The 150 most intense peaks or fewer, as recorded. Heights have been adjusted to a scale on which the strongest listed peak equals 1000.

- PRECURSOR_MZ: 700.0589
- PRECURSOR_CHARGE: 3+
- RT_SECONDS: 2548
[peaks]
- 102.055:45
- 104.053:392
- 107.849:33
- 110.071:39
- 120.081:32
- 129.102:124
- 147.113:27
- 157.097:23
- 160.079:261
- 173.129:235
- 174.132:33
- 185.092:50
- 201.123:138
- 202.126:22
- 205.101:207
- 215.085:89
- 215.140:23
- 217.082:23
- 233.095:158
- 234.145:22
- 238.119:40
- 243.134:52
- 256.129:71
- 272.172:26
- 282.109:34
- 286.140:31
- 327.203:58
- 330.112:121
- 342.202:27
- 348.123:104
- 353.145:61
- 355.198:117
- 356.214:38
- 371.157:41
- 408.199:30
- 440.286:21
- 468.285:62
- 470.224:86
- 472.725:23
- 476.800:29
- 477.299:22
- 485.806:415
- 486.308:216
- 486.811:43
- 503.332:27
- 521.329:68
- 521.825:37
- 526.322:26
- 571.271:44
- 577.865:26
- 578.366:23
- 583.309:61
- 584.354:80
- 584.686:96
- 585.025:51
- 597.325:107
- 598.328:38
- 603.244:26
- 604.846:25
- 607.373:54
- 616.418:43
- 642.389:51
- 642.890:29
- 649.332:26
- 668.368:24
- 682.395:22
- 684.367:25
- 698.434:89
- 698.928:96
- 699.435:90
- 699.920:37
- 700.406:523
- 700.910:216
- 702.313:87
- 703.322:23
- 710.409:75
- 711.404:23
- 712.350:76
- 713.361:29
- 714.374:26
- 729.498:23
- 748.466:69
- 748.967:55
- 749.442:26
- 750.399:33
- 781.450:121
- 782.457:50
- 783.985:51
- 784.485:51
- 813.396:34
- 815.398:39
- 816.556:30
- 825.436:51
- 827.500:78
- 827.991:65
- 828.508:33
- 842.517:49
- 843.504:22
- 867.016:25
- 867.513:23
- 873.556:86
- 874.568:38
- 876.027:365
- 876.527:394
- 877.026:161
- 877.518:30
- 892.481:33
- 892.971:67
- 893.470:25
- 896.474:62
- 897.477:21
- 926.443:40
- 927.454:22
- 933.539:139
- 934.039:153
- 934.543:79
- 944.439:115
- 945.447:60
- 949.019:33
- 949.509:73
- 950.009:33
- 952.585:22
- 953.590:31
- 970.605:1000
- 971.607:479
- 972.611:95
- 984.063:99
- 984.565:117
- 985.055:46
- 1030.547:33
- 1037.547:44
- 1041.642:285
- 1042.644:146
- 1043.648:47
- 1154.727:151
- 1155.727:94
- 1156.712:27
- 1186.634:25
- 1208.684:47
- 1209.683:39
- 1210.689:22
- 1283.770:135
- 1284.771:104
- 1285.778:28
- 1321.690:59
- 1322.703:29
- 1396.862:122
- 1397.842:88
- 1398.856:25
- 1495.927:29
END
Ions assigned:
102.06 Imm-E
104.05 Imm-M
129.10 y1-18
147.11 y1
157.10 int. PS-28
173.13 int. SI-28
174.13 int. SI-28 isotope
185.09 int. PS
201.12 int. SI
202.13 int. SI isotope
205.10 a2
215.09 b2-18
215.14 int. LE-28
217.08 int. TD
233.10 b2
234.15 y2
238.12 int. PSA-18
243.13 int. LE
256.13 int. PSA
330.11 b3-18
342.20 int. VLE
348.12 b3
355.20 int. PSAV
371.16 int. DPSA
468.29 int. PSAVL
476.80 y9-18^2+
477.30 y9-18^2+ isotope
485.81 y9^2+
486.31 y9^2+ isotope
486.81 y9^2+ 2nd isotope
503.33 y4
521.33 y10^2+
577.87 y11^2+
578.37 y11^2+ isotope
584.35 y17^3+
584.69 y17^3+ isotope
585.03 y17^3+ 2nd isotope
597.33 int. PSAVLE
598.33 int. PSAVLE isotope
603.24 b6
616.42 y5
642.39 y12^2+
642.89 y12^2+ isotope
702.31 b7
703.32 b7 isotope
729.50 y6
748.47 y14^2+
748.97 y14^2+ isotope
783.99 y15^2+
784.49 y15^2+ isotope
815.40 b8
827.50 y16^2+
867.02 y17-18^2+
867.51 y17-18^2+ isotope
873.56 y8
876.03 y17^2+
876.53 y17^2+ isotope
877.03 y17^2+ 2nd isotope
933.54 y18^2+
934.04 y18^2+ isotope
934.54 y18^2+ 2nd isotope
944.44 b9
945.45 b9 isotope
970.61 y9
971.61 y9 isotope
972.61 y9 2nd isotope
984.06 y19^2+
984.57 y19^2+ isotope
1041.64 y10
1042.64 y10 isotope
1043.65 y10 2nd isotope
1154.73 y11
1155.73 y11 isotope
1283.77 y12
1284.77 y12 isotope
1285.78 y12 2nd isotope
1396.86 y13
1495.93 y14
Best hit: MTDPSAVLELAPGSILRLSK
Probability correct: 99%
Runners-up: none in contention
PTMs: none; Precursor error: +2.1 ppm; Matched intensity: 69%; Cleavages seen: 17 of 19; Protein match: Tyrosine--tRNA ligase (Amuc_0140, B2ULU0); Measured neutral mass: 2097.155 Da

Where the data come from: Sampled organism(s): Akkermansia muciniphila ATCC BAA-835. The sample: strain: MucT (ATCC BAA-835); material: cells; medium: basal medium; treatment: vehicle control; time: 21 h. The digesting enzyme was trypsin. Setup: Orbitrap Exploris 480, HCD.